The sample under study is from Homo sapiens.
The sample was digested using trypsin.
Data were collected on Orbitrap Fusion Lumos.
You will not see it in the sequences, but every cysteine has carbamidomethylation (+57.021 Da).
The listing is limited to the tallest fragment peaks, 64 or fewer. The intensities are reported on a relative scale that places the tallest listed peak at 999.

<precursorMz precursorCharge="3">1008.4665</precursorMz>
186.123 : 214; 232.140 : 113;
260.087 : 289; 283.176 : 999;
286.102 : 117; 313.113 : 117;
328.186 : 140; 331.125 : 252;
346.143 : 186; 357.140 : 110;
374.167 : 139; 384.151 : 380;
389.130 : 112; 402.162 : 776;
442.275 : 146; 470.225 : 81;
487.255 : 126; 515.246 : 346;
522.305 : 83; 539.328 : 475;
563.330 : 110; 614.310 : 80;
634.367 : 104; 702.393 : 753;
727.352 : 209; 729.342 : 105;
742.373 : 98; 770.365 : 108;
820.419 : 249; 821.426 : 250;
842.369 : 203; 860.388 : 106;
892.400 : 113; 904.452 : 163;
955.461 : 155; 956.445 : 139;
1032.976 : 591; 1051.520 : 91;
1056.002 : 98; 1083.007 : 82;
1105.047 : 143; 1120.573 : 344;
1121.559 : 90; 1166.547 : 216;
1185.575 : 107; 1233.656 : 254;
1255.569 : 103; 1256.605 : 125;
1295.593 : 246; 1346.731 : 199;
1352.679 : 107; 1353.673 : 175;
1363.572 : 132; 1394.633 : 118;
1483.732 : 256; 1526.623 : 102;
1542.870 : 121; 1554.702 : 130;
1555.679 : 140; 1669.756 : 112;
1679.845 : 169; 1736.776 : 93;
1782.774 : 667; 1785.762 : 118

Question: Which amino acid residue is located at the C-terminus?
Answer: That is arginine (R).

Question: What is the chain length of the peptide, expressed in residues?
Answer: 28 residues.

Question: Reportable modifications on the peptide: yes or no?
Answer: Yes (formylation on S19).

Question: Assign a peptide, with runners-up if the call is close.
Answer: SGDAAIVDMVPGKPMCVES(+27.99)FSDYPPLGR - 90%

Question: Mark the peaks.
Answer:
* 186.123 = internal GK
* 232.140 = y2
* 260.087 = b3
* 283.176 = internal PGK
* 313.113 = b4-H2O
* 328.186 = internal IVD
* 331.125 = b4
* 346.143 = internal VDM
* 374.167 = a5
* 384.151 = b5-H2O
* 389.130 = internal PMC
* 402.162 = b5
* 442.275 = y4
* 515.246 = b6
* 522.305 = y5-NH3
* 539.328 = y5
* 614.310 = b7
* 702.393 = y6
* 729.342 = b8
* 842.369 = b9-H2O
* 860.388 = b9
* 904.452 = y8
* 1032.976 = y18++
* 1051.520 = y9
* 1166.547 = y10
* 1295.593 = y11
* 1554.702 = y13
* 1782.774 = y15